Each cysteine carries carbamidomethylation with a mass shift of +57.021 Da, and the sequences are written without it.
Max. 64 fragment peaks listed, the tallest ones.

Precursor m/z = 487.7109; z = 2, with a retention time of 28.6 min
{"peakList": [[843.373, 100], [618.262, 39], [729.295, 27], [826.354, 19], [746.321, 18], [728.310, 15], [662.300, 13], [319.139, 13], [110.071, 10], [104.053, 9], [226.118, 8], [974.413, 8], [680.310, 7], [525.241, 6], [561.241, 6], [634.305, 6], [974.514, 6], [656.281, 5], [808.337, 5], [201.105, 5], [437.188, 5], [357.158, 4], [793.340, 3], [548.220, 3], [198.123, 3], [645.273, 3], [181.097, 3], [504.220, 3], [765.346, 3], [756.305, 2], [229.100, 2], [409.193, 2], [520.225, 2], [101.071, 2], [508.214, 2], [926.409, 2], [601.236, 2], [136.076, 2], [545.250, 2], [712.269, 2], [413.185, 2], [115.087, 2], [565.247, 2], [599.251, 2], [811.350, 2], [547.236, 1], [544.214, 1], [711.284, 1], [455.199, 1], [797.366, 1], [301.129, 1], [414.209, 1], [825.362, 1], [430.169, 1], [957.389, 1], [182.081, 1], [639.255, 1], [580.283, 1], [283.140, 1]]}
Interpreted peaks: {"182.081": "y1", "319.139": "y2", "504.220": "y4", "561.241": "y5", "618.262": "y6", "746.321": "y7", "843.373": "y8", "229.100": "b2", "357.158": "b3", "656.281": "b7", "793.340": "b8", "301.129": "y2-H2O", "430.169": "y3-NH3", "544.214": "y5-NH3", "601.236": "y6-NH3", "729.295": "y7-NH3", "826.354": "y8-NH3", "639.255": "b7-NH3", "201.105": "a2", "765.346": "a8", "974.413": "precursor", "198.123": "int(PQ-CO)", "226.118": "int(PQ)", "283.140": "int(PQG)", "525.241": "int(PQGGGQ)", "101.071": "imm Q", "104.053": "imm M", "110.071": "imm H", "136.076": "imm Y"}
Leading candidate: MPQGGGQHY [near certain, 99%]
Modifications: none
Formula: C41H59N13O13S
Calculated mass: 973.4076 Da
Error: -0.4 ppm
Explained intensity: 75%
Bonds covered: 7 of 8
From protein: Protein SSXT (SS18, Q15532)
Order not shown by the fragments: G6-Q7

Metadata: Sample conditions: organism: Homo sapiens infected with Mycobacterium bovis BCG; strain: THP-1; material: macrophage-like cells (PMA-differentiated); treatment: infection with BCG-GFP; extract: HLA class I-bound peptides (W6/32 immunoprecipitation); fraction: pooled even HPLC fractions. A protease was not used on the sample before the peptides were measured. The experiment used Orbitrap Fusion Lumos as its mass spectrometer.